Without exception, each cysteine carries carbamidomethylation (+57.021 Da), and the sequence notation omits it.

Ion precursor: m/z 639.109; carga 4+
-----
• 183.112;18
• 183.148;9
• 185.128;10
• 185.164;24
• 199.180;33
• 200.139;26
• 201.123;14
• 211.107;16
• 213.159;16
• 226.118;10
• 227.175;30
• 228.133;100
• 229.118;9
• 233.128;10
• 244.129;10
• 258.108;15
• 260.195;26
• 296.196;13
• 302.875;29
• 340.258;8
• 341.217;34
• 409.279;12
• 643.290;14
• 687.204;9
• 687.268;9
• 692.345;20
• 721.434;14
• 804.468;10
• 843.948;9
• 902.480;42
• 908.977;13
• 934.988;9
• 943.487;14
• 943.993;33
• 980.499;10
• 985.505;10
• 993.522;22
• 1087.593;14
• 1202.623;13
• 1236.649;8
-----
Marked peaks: 260.195 -> y2, 692.345 -> y6, 902.480 -> y8, 1087.593 -> y10, 1202.623 -> y11, 843.948 -> y16^2, 943.993 -> y18^2, 993.522 -> y19^2, 228.133 -> b2, 341.217 -> b3, 934.988 -> y18-18^2, 211.107 -> b2-17, 200.139 -> a2, 185.128 -> int(AI), 185.164 -> int(IV-28), 199.180 -> int(II-28), 201.123 -> int(ID-28), 213.159 -> int(IV), 227.175 -> int(II), 229.118 -> int(ID), 244.129 -> int(DK), 258.108 -> int(AEG), 340.258 -> int(III), 643.290 -> int(PITSED)
Call: LNIIIVAEGAIDKN(+0.98)GKPITSEDIK with an M+1 precursor - 90%
Calculated mass: 2551.4109 Da
Explained intensity: 73%
From protein: ATP-dependent 6-phosphofructokinase, muscle type (Pfkm, P47857)
Residues: 257-280
Protein's organism: Mus musculus
Neutral mass: 2552.407 Da (M+1 peak)

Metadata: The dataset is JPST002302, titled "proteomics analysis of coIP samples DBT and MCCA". The sample was taken from Mus musculus. Experimental condition: genotype: wild type; treatment: anti-MCCA antibody pull-down. Digested with trypsin. Spectra were acquired by HCD fragmentation; the instrument was Q Exactive.